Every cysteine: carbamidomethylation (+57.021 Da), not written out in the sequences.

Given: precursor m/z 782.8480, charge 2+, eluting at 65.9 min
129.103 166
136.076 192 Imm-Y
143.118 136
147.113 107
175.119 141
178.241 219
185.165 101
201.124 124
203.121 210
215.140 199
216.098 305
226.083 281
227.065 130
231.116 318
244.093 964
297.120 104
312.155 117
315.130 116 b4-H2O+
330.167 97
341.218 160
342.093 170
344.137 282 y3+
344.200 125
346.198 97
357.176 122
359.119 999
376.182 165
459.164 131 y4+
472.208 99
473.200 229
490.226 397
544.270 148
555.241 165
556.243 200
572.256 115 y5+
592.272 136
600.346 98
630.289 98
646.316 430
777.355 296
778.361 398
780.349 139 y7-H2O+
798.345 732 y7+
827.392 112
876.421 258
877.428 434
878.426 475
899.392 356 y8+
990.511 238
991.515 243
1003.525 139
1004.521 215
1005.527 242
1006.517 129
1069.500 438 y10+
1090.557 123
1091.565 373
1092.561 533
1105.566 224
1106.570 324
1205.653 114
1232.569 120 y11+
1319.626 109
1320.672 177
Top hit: ASSSYGLTPELDHGM
How sure: 99%
Other contenders: none
PTMs: none | Chemical formula: C66H101N17O25S | Precursor error: -3.9 ppm | Neutral mass: 1563.681 Da | Cleavage: one end was not made by the enzyme

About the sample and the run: The analysed material came from Moorella thermoacetica ATCC 39073. Sample details: strain: ATCC 39073. The proteins had been digested by trypsin. Run on Orbitrap Fusion Lumos, fragmented with HCD.